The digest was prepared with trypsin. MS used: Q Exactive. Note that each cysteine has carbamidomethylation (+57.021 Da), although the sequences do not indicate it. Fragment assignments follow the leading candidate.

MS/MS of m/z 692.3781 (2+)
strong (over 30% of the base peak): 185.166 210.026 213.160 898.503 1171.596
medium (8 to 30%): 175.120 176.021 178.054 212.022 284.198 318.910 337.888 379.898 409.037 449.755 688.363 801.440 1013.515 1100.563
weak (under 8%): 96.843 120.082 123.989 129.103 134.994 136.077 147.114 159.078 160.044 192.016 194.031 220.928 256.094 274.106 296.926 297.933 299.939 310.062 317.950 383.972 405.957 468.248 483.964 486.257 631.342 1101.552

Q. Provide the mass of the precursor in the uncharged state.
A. First m/z − 1.00728, then × 2: 1382.742 Da.

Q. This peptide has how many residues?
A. The peptide is 13 residues long.

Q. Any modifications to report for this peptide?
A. None.

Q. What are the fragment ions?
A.
898.503	y8
185.166	a2
213.160	b2
1171.596	y11
449.755	y8²⁺
1100.563	y10
688.363	y6
284.198	b3
175.120	y1
801.440	y7
486.257	b5
256.094	internal-ASD-H2O
631.342	y5
468.248	b5-H2O
159.078	internal-AS
274.106	internal-ASD

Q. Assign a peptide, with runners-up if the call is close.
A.
1) LVASDPIGEDVIR, near certain

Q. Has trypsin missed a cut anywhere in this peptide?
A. There are none.

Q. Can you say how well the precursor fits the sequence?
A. Compared with the calculated m/z (692.3775), the error amounts to +0.8 ppm.

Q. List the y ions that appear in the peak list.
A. y1, y5, y6, y7, y8, y10 and y11.

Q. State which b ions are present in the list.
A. b2, b3 and b5.